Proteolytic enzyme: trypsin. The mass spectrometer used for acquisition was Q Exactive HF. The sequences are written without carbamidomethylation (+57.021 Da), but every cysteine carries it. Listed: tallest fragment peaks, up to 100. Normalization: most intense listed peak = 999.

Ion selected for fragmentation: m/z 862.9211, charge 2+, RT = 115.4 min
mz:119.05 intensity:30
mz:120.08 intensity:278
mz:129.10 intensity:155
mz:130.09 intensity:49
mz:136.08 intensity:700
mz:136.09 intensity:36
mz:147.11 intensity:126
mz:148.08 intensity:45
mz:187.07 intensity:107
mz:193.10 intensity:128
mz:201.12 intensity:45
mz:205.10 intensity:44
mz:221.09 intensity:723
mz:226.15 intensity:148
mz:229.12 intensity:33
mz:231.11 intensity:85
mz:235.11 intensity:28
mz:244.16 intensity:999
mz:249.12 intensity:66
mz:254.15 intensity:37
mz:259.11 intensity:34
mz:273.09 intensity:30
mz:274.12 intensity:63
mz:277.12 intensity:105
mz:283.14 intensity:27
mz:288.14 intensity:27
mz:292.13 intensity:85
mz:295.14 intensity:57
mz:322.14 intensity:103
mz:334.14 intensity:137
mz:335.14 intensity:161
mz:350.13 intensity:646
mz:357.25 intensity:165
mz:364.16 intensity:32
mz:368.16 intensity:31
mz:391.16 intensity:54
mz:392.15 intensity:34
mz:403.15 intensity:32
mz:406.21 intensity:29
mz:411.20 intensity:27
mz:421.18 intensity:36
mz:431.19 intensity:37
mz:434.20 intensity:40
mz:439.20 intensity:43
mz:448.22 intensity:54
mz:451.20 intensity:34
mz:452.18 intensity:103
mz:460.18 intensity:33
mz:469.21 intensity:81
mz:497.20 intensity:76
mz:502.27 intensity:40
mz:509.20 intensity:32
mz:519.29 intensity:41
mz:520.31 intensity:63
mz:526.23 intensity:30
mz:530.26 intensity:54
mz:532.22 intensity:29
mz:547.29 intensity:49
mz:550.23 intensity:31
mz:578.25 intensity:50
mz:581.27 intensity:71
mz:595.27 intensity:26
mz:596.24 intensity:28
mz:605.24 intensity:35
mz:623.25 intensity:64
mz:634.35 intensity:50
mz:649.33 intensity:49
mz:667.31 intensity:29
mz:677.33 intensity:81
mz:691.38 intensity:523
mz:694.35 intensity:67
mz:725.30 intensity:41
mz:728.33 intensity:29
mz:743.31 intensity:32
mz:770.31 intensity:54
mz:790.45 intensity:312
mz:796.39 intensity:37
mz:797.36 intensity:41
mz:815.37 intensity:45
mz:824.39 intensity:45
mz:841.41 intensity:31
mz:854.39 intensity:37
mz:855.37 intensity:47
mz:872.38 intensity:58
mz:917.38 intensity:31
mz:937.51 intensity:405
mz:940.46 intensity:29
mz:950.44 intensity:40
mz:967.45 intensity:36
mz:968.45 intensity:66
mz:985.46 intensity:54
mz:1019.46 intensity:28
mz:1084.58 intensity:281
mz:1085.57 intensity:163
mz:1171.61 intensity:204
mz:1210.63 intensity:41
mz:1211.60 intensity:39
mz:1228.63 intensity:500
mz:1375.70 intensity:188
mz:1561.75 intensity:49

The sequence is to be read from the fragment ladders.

At charge 2+, a precursor m/z of 862.9211 gives a neutral mass of 1723.828 Da.

y ladder as read from the C-terminus, with water plus a proton (19.018) as the base:
y1 147.11: +128.09 = K
y2 244.16: +97.05 = P
y3 357.25: +113.09 = L/I
y4 520.31: +163.06 = Y
y5 634.35: +114.04 = N
y6 691.38: +57.03 = G
y7 790.45: +99.07 = V
y8 937.51: +147.06 = F
y9 1084.58: +147.07 = F
y10 1171.61: +87.03 = S
y11 1228.63: +57.02 = G
y12 1375.70: +147.07 = F
y14 1561.75: +186.05 = a gap (could be A + D, or E + G, in either order)
Going from the last y ion to the whole peptide (MH+): 163.08 = Y

From a start of one proton (1.007), the b ions read from the N-terminal end:
b2 221.09: +220.08 = a gap (could be G + Y, in either order)
b3 350.13: +129.04 = E
b4 497.20: +147.07 = F

From b 221.09, y 1561.75 and the neutral mass: 57.00 = G

Match = YGEFGSFFVGNYLPK, mass (calc.) = 1723.825 Da. The steps do not tell L from I, so the letters chosen there are not shown by the ladders.

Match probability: 99%
Peaks accounted for:
  147.11 y1
  244.16 y2
  357.25 y3
  520.31 y4
  634.35 y5
  691.38 y6
  790.45 y7
  937.51 y8
  1084.58 y9
  1171.61 y10
  1228.63 y11
  1375.70 y12
  1561.75 y14
  221.09 b2
  350.13 b3
  497.20 b4
  129.10 y1-H2O
  130.09 y1-NH3
  226.15 y2-H2O
  1210.63 y11-H2O
  1211.60 y11-NH3
  623.25 b6-H2O
  770.31 b7-H2O
  917.38 b8-H2O
  193.10 a2
  322.14 a3
  469.21 a4
  187.07 internal GE
  205.10 internal FG
  235.11 internal SF
  249.12 internal EF-CO
  259.11 internal EF-H2O
  274.12 internal FGS-H2O
  277.12 internal EF
  292.13 internal FGS
  295.14 internal FF
  334.14 internal GEF
  335.14 internal GNY
  391.16 internal GEFG
  434.20 internal VGNY
  439.20 internal FGSF
  448.22 internal GNYL
  120.08 imm. F
  136.08 imm. Y